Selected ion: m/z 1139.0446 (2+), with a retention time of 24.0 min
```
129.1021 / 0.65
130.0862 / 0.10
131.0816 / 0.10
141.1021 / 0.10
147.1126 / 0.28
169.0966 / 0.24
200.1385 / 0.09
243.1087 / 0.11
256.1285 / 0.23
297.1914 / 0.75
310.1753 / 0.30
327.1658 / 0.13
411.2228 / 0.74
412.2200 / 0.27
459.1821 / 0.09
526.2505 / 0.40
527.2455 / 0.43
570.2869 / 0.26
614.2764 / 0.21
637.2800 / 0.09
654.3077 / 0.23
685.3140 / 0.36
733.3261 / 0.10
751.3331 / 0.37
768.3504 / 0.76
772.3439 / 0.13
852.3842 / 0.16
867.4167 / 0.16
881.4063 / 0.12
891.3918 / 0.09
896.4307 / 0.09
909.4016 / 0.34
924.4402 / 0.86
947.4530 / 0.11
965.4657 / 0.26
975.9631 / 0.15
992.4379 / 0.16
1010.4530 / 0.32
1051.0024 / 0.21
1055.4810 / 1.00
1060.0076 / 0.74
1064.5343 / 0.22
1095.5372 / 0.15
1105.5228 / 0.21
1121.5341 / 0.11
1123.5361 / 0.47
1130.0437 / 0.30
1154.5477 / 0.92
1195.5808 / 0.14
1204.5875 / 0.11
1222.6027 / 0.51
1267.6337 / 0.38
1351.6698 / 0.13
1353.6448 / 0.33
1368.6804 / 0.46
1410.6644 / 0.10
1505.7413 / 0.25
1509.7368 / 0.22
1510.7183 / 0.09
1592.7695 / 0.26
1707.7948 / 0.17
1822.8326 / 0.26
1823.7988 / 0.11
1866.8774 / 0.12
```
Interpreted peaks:
* 147.11 = y1 +K
* 310.18 = y2 +Y
* 411.22 = y3 +T
* 526.25 = y4 +D
* 654.31 = y5 +Q
* 768.35 = y6 +N
* 867.42 = y7 +V
* 924.44 = y8 +G
* 1055.48 = y9 +M
* 1154.55 = y10 +V
* 1267.63 = y11 +I
* 1368.68 = y12 +T
* 1505.74 = y13 +H
* 1592.77 = y14 +S
* 1707.79 = y15 +D
* 1822.83 = y16 +D
* 975.96 = y17^2 +K
* 1060.01 = y19^2 +PA
* 256.13 = b3 +SAP
* 327.17 = b4 +A
* 570.29 = b6 +KD
* 685.31 = b7 +D
* 772.34 = b8 +S
* 909.40 = b9 +H
* 1010.45 = b10 +T
* 1123.54 = b11 +I
* 1222.60 = b12 +V
* 1353.64 = b13 +M
* 1410.66 = b14 +G
* 1509.74 = b15 +V
* 1866.88 = b18 +NQD
* 129.10 = y1-H2O
* 130.09 = y1-NH3
* 637.28 = y5-NH3
* 1051.00 = y19-H2O^2
* 891.39 = b9-H2O
* 992.44 = b10-H2O
* 1105.52 = b11-H2O
* 1204.59 = b12-H2O
* 131.08 = a2
* 881.41 = a9
* 1095.54 = a11
* 1130.04 = precursor-H2O^2
* 141.10 = int(AP-CO)
* 169.10 = int(AP)
* 200.14 = int(AK)
* 243.11 = int(NQ)
* 297.19 = int(PAK)
* 412.22 = int(PAKD)
* 459.18 = int(NQDT)
* 527.25 = int(PAKDD)
* 614.28 = int(PAKDDS)
Call: SAPAKDDSHTIVMGVNQDTYK
Certainty: near certain, 99%
Other candidates: none
Mods: none; Elemental formula: C96H153N27O35S; Calculated monoisotopic mass: 2276.0743 Da; Mass error: +0.1 ppm; Explained intensity: 90%; Neutral mass: 2276.075 Da; Order taken from the database: S1-A2

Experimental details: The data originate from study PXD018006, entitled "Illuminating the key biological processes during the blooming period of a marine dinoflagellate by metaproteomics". Organism of origin: Prorocentrum donghaiense. Sample conditions: material: cells (field phytoplankton); setting: coastal sea, dinoflagellate bloom area; extract: tryptic peptides, high-pH reversed-phase fraction. The protease used was trypsin. For these measurements the instrument was Q Exactive HF and fragmentation was done by HCD.